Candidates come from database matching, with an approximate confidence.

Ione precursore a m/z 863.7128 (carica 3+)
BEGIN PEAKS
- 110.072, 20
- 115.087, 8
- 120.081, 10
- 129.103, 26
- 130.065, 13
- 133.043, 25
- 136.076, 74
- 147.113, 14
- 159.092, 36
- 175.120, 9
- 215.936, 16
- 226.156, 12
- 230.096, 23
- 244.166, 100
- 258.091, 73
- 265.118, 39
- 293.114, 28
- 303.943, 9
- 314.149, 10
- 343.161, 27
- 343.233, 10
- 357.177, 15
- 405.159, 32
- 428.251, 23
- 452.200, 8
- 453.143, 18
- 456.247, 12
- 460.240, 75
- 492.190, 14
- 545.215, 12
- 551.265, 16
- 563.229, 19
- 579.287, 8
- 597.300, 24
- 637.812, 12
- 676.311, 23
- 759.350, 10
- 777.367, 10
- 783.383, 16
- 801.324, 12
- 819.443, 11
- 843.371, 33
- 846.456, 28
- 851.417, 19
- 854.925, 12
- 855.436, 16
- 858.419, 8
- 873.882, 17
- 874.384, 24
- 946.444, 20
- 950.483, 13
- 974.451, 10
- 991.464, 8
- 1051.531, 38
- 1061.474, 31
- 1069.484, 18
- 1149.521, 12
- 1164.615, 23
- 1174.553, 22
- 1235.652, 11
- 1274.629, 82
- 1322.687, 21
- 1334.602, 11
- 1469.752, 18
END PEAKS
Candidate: YEC[+57.0215]YKVPEWC[+57.0215]LDYWHPSEK (prob. 0.99)
Modified residues: carbamidomethylation on C3 and carbamidomethylation on C10 | Molecular formula: C120H161N27O34S2 | Calculated mass: 2588.1141 Da | Error: +1.0 ppm | Explained intensity: 43% | Bonds covered: 12 of 18 | Protein: NADH dehydrogenase [ubiquinone] 1 beta subcomplex subunit 9 (Ndufb9, Q9CQJ8) | Position in protein: 94-112 | Taxon: Mus musculus
Fragment ions:
mz,ion
110.07,immonium H
129.10,y1-H2O
133.04,immonium C(cam)
136.08,immonium Y
147.11,y1
159.09,immonium W
265.12,a2
293.11,b2
452.20,int(C[+57.0215]YK)
453.14,b3
460.24,y4
551.27,int(C[+57.0215]YKV)
579.29,y5-H2O
597.30,y5
783.38,y6
801.32,int(PEWC[+57.0215]LD)
843.37,b6
873.88,y13 2+
874.38,y13 2+ M+1
946.44,y7
1061.47,y8
1069.48,b8
1174.55,y9
1334.60,y10

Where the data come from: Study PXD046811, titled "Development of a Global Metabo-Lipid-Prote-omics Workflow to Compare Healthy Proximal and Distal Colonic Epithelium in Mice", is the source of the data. Source species: Mus musculus. Recorded for this sample: genotype: wild type; health: healthy. Peptides were generated by digestion with trypsin. These are HCD spectra acquired on Q Exactive HF-X.